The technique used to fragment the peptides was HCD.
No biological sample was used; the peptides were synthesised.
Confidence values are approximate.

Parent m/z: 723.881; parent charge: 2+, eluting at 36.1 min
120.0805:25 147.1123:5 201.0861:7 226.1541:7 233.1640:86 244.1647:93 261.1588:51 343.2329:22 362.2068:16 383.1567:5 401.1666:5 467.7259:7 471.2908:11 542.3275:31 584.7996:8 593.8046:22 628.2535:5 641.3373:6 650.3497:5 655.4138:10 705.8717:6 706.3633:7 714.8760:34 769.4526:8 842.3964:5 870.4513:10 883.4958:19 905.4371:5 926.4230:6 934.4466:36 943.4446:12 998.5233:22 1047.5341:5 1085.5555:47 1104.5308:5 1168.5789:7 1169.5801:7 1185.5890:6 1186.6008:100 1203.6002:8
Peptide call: FLTSDNNIAQVPK
Confidence: 99%
Close rivals: none in contention
Mods: none; Elemental formula: C64H103N17O21; Theoretical neutral mass: 1445.7514 Da; Measured neutral mass: 1445.747 Da; Stretches of unproven order: none
Interpreted peaks: {"1186.60": "y11", "244.16": "y2", "233.16": "a2", "261.16": "b2", "1085.56": "y10", "714.88": "p-H2O++", "542.33": "y5", "120.08": "imm. F", "593.80": "y11++", "998.52": "y9", "343.23": "y3", "883.50": "y8", "362.21": "b3", "471.29": "y4", "655.41": "y6", "584.80": "y11-H2O++", "1203.60": "b11", "769.45": "y7", "226.15": "y2-H2O", "1169.58": "y11-NH3", "1185.59": "b11-H2O", "641.34": "y12-H2O++", "147.11": "y1", "905.44": "b8", "1104.53": "b10", "650.35": "y12++"}